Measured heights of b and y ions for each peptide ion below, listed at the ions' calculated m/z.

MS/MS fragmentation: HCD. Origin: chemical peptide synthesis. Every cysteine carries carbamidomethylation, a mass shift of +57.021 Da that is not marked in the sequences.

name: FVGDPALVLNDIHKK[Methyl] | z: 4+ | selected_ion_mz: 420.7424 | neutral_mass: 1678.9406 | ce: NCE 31
# mz|Relative|label
161.128|29|y1
247.144|26|b2
289.223|21|y2
384.722|41|y6++
419.193|61|b4
426.282|30|y3
441.264|100|y7++
490.798|54|y8++
516.245|25|b5
539.366|31|y4
547.340|24|y9++
582.859|8|y10++
587.282|45|b6
631.385|37|y11++
654.393|36|y5
700.366|23|b7
768.436|91|y6
881.520|55|y7
980.589|9|y8

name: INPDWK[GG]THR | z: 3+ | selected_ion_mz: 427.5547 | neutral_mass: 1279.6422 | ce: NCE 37
# mz|Relative|label
156.593|3|y2++
175.119|82|y1
228.134|22|b2
312.178|40|y2
328.185|6|y4++
413.226|100|y3
421.225|17|y5++
478.738|11|y6++
527.265|28|y7++
655.363|61|y4
841.443|79|y5
956.470|76|y6
1053.522|4|y7

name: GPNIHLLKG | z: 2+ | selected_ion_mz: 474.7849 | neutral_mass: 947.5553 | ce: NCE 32
# mz|Relative|label
155.081|45|b2
204.134|100|y2
269.124|39|b3
284.184|5|y5++
317.218|30|y3
382.208|11|b4
397.748|5|y7++
430.302|29|y4
437.269|7|b8++
446.274|37|y8++
519.267|35|b5
567.361|69|y5
632.352|74|b6
680.445|30|y6
745.436|55|b7
794.488|45|y7

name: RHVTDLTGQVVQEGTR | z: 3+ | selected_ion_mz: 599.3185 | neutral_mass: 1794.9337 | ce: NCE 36
# mz|Relative|label
175.119|13|y1
247.645|2|b4++
276.167|2|y2
294.167|7|b2
305.159|32|b5++
333.188|26|y3
345.182|2|y6++
361.701|12|b6++
393.236|9|b3
412.225|22|b7++
440.735|10|b8++
462.231|24|y4
487.257|6|y9++
494.283|7|b4
504.765|12|b9++
554.299|3|b10++
590.289|60|y5
609.310|80|b5
689.358|100|y6
722.394|36|b6
788.426|46|y7
823.442|14|b7
880.464|20|b8
916.485|10|y8
973.506|22|y9
1008.522|34|b9
1074.554|5|y10
1107.591|6|b10

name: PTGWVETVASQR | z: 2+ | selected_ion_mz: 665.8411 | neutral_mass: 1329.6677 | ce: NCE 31
# mz|Relative|label
175.119|7|y1
199.108|36|b2
256.129|25|b3
303.178|4|y2
390.210|15|y3
442.208|38|b4
461.247|23|y4
541.277|17|b5
560.315|15|y5
617.315|2|y11++
661.363|48|y6
670.320|8|b6
771.367|3|b7
790.405|100|y7
889.474|91|y8
1075.553|20|y9
1132.575|63|y10
1233.622|31|y11

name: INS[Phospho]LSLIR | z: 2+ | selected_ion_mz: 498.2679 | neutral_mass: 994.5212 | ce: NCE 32
# mz|Relative|label
175.119|28|y1
228.134|22|b2
288.203|19|y2
395.133|6|b3
401.287|23|y3
441.726|4|y7++
488.319|100|y4
601.403|39|y5
768.402|28|y6
882.444|20|y7

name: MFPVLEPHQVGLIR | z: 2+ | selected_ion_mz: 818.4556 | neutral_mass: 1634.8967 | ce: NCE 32
# mz|Relative|label
175.119|19|y1
279.116|10|b2
288.203|12|y2
376.169|4|b3
411.751|4|y7++
458.309|4|y4
460.277|24|y8++
475.237|3|b4
581.341|6|y10++
588.321|3|b5
679.401|44|y12++
685.436|5|y6
752.935|3|y13++
919.547|100|y8
1048.590|28|y9
1161.674|32|y10
1260.742|5|y11
1357.795|29|y12

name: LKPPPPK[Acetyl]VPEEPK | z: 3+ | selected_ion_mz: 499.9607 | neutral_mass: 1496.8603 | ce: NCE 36
# mz|Relative|label
147.113|10|y1
242.186|19|b2
244.166|89|y2
267.176|4|b5++
300.155|19|y5++
339.239|4|b3
373.208|8|y3
400.755|8|b7++
436.292|16|b4
450.289|2|b8++
483.269|12|y8++
502.251|8|y4
531.795|45|y9++
533.345|6|b5
580.322|23|y10++
599.304|100|y5
628.848|14|y11++
630.397|15|b6
698.372|19|y6
800.503|8|b7
868.477|4|y7
965.530|14|y8
1062.583|20|y9
1159.636|4|y10

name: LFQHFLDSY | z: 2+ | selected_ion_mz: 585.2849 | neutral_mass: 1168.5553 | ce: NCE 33
# mz|Relative|label
182.081|100|y1
261.160|12|b2
269.113|52|y2
384.140|3|y3
389.218|6|b3
451.232|4|b7++
526.277|28|b4
644.293|2|y5
673.346|50|b5
781.352|8|y6
786.430|19|b6
901.457|32|b7
909.410|4|y7
988.489|11|b8
1056.479|5|y8

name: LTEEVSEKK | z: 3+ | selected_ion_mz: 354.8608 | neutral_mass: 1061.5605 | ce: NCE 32
# mz|Relative|label
147.113|28|y1
215.139|10|b2
246.145|4|y4++
275.208|79|y2
295.679|7|y5++
404.250|18|y3
475.245|6|y8++
491.282|100|y4
590.351|63|y5
719.393|81|y6
848.436|16|y7

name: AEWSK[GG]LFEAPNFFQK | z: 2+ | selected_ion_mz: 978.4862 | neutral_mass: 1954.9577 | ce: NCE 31
# mz|Relative|label
147.113|8|y1
201.087|10|b2
275.171|12|y2
387.166|15|b3
422.240|26|y3
474.198|11|b4
569.308|12|y4
683.351|6|y5
716.336|16|b5
741.891|8|y11++
767.870|1|b12++
780.404|100|y6
785.407|11|y12++
829.420|20|b6
851.441|64|y7
878.446|10|y13++
976.489|15|b7
980.484|42|y8
1105.531|7|b8
1127.552|77|y9
1176.568|10|b9
1240.636|50|y10
1482.774|7|y11
1534.733|2|b12
1569.806|7|y12
1681.801|1|b13

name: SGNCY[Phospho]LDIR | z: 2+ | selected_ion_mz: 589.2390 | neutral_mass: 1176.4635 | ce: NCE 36
# mz|Relative|label
145.061|10|b2
175.119|27|y1
259.104|7|b3
288.203|100|y2
403.230|25|y3
460.191|7|y6++
516.314|28|y4
759.344|22|y5
919.374|18|y6
1033.417|1|y7

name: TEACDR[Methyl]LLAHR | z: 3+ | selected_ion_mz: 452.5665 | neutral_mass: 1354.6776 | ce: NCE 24
# mz|Relative|label
175.119|2|y1
231.098|14|b2
302.135|1|b3
383.215|3|y3
390.254|2|y6++
447.767|2|y7++
527.782|13|y8++
563.301|100|y9++
627.822|19|y10++

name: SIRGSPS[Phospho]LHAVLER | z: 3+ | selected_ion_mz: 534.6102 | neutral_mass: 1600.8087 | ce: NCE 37
# mz|Relative|label
175.119|25|y1
201.123|3|b2
251.143|1|b5++
299.669|2|b6++
304.162|3|y2
357.224|3|b3
362.709|24|y6++
417.246|19|y3
419.251|2|y7++
501.278|11|b5
516.314|43|y4
587.351|100|y5
598.331|2|b6
724.410|22|y6